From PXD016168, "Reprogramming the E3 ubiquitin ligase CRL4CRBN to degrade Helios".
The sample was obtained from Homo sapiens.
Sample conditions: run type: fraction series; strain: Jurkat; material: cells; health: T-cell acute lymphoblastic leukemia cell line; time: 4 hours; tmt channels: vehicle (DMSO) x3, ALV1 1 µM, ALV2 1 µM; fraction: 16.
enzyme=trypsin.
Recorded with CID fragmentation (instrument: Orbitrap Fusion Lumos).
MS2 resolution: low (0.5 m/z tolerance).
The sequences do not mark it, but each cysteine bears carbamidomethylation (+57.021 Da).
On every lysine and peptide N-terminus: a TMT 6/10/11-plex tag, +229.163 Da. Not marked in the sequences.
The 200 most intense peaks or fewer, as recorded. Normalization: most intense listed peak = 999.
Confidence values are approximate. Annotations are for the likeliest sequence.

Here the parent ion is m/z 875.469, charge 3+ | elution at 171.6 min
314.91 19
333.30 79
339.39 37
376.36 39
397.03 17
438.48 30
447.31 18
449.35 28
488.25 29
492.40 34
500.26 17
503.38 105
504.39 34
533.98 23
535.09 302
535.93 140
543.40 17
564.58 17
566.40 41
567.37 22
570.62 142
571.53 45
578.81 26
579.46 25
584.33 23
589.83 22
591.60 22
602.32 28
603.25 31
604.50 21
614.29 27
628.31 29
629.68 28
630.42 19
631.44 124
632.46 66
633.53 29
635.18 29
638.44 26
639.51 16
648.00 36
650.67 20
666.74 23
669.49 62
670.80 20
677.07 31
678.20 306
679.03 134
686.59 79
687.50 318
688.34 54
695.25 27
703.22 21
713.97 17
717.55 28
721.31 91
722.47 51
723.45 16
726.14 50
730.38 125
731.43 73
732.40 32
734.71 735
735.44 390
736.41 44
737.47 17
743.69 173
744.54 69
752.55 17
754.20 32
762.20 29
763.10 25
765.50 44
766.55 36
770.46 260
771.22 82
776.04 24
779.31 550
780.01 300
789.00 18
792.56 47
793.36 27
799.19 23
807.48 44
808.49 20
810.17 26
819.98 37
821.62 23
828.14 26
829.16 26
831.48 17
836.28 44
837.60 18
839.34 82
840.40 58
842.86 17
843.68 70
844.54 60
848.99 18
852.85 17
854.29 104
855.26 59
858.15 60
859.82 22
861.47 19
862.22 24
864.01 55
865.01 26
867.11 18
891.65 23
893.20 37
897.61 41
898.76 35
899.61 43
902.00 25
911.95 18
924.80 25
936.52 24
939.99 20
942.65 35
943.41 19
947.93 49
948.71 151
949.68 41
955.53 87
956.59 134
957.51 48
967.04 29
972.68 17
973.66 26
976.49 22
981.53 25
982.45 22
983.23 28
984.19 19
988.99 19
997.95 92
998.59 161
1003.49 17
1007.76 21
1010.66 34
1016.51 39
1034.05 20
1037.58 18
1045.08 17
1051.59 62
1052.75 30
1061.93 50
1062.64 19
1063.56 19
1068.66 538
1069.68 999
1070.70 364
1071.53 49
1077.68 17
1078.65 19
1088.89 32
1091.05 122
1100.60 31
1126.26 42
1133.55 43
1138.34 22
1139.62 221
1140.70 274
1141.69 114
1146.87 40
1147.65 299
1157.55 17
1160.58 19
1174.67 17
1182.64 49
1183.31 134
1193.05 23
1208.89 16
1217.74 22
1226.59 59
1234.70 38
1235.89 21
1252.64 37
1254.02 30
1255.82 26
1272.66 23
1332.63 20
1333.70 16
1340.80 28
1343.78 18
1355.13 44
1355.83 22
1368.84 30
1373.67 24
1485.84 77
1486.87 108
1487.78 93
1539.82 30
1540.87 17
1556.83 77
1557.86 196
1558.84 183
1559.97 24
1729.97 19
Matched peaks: 333.30: y3, 503.38: y5, 631.44: y6, 730.38: y7, 1068.66: y10, 535.09: y10 2+, 570.62: y11 2+, 492.40: b2, 721.31: b4, 792.56: b5, 955.53: b6, 1069.68: b7, 1485.84: b11, 743.69: b11 2+, 1556.83: b12, 779.31: b12 2+, 997.95: b16 2+, 734.71: y14 2+ or b11-H2O 2+, 504.39: y5 isotope, 632.46: y6 isotope, 722.47: b4 isotope, 731.43: y7 isotope, 793.36: b5 isotope, 1070.70: b7 isotope
Suggested sequence: VYTQAYNSDTLAPQLVQGLASR [0.99]
Modifications: only the fixed ones
Intensity explained: 36%
Bond coverage: 11 of 21
Protein match: E3 ubiquitin-protein ligase HERC2 (HERC2, O95714)
Position in protein: 472-493
Organism: Homo sapiens
Neutral mass: 2623.385 Da